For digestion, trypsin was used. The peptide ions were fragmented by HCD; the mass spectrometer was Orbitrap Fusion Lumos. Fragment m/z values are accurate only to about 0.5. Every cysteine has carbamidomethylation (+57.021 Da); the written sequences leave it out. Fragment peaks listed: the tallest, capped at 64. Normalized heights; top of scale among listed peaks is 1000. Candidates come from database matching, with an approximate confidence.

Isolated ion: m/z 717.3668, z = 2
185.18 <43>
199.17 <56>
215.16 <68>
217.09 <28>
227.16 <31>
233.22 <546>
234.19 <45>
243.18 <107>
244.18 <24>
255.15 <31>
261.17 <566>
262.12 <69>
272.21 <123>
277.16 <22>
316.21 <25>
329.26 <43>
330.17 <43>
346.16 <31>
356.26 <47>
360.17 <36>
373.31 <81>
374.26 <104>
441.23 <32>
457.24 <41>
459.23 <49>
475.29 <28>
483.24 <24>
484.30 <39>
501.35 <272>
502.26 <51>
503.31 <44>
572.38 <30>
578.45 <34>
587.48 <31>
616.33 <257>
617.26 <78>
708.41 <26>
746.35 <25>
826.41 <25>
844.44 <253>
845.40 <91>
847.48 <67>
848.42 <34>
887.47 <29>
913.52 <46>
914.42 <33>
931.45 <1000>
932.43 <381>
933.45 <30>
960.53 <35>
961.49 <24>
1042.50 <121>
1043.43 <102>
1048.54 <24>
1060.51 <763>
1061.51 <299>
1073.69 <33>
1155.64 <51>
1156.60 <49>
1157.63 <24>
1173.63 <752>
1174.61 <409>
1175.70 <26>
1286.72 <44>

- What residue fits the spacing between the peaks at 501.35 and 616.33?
  For a gap of 114.98, the match is aspartate (D), with residue mass 115.03.

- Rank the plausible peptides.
  1. FLLESEVDQTPR, probability 0.99

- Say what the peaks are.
  233.22 is a2; 243.18 is b2-H2O; 255.15 is y2-NH3; 261.17 is b2; 272.21 is y2; 373.31 is y3; 374.26 is b3; 475.29 is a4; 483.24 is y4-H2O; 484.30 is y4-NH3; 501.35 is y4; 502.26 is y4 M+1; 503.31 is b4; 572.38 is b5-H2O; 587.48 is y10++; 616.33 is y5; 617.26 is y5 M+1; 708.41 is precursor-H2O++; 826.41 is y7-H2O; 844.44 is y7; 845.40 is y7 M+1; 913.52 is y8-H2O; 931.45 is y8; 932.43 is y8 M+1; 933.45 is b8; 1042.50 is y9-H2O; 1043.43 is y9-H2O M+1; 1060.51 is y9; 1155.64 is y10-H2O; 1173.63 is y10; 1174.61 is y10 M+1; 1286.72 is y11

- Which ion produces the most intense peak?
  You are looking at y8 at m/z 931.45, which corresponds to the last 8 residues (SEVDQTPR), charge 1+.

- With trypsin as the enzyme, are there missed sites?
  It has none.

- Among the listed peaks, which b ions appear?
  b2, b3, b4 and b8.